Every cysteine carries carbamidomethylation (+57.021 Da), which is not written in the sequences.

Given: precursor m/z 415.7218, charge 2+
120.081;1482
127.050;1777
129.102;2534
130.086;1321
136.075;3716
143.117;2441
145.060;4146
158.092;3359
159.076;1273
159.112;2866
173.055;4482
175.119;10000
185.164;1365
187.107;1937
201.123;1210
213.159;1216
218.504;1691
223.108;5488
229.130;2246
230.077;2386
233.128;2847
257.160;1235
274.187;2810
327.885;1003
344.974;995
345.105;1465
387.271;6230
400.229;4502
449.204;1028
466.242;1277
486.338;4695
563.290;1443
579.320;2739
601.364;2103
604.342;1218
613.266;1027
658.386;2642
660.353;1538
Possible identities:
#1 DGGDVLVR [0.99]
Calculated mass: 829.4294 Da
Precursor mass error: -0.4 ppm
Matched intensity: 49%
Bonds covered: 6 of 7
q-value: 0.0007
Protein match: Hsp70 chaperone (BiP) (KXV57_003256, A0A229Y7C1)
Location: 460-467
Fragment matches:
120.081;1482 ?
127.050;1777 ?
129.102;2534 ?
130.086;1321 ?
136.075;3716 ?
143.117;2441 ?
145.060;4146 a2
158.092;3359 y1-NH3
159.076;1273 ?
159.112;2866 ?
173.055;4482 b2
175.119;10000 y1
185.164;1365 internal VL-CO
187.107;1937 ?
201.123;1210 ?
213.159;1216 internal VL
218.504;1691 ?
223.108;5488 ?
229.130;2246 ?
230.077;2386 b3
233.128;2847 ?
257.160;1235 y2-NH3
274.187;2810 y2
327.885;1003 ?
344.974;995 ?
345.105;1465 b4
387.271;6230 y3
400.229;4502 ?
449.204;1028 ?
466.242;1277 ?
486.338;4695 y4
563.290;1443 ?
579.320;2739 ?
601.364;2103 y5
604.342;1218 ?
613.266;1027 ?
658.386;2642 y6
660.353;1538 ?

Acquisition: The material is from Aspergillus fumigatus CEA10. Sample conditions: strain: CEA10; extract: SDS buffer extract. Proteins were proteolysed with trypsin. The peptides were measured on Q Exactive HF.